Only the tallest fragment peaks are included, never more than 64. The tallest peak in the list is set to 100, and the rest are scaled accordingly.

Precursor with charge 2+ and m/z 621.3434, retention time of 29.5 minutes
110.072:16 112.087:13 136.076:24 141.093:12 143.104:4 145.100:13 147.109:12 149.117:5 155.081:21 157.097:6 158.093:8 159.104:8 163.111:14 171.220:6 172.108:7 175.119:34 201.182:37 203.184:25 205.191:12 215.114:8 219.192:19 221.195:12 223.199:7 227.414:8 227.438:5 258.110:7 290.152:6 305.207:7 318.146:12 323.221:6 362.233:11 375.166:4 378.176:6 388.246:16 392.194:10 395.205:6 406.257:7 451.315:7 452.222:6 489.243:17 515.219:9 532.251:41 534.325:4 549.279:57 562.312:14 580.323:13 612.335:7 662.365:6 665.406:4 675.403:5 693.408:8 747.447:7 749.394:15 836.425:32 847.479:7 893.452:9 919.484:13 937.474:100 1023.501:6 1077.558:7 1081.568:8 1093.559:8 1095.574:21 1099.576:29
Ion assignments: y1 +R at 175.119, y3 +YG at 395.205, y4 +G at 452.222, y5 +P at 549.279, y6 +L at 662.365, y7 +S at 749.394, y8 +S at 836.425, b1 +[iTRAQ8plex]-T at 406.257, b3 +SS at 580.323, b4 +L at 693.408, b6 +PG at 847.479, y1-NH3 at 158.093, y2-NH3 at 215.114, y3-NH3 at 378.176, y5-NH3 at 532.251, b3-H2O at 562.312, b4-H2O at 675.403, precursor-H2O++ at 612.335, internal PGY at 318.146, internal PGYG at 375.166, imm R-NH3 at 112.087, imm Y at 136.076
Sequence: [iTRAQ8plex]-TSSLPGYGR
Chance of being right: 0.99
Molecular formula: C47[13C]7H88N15[15N]O17; Theoretical neutral mass: 1240.6719 Da; Observed mass: 1240.672 Da

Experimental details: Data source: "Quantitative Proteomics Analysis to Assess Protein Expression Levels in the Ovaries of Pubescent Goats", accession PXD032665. Species: Capra hircus. Sample conditions: strain: Anhui white goat; material: ovary; itraq mix: prepubertal and pubertal ovaries. Digestion: trypsin. Data were collected on Q Exactive HF.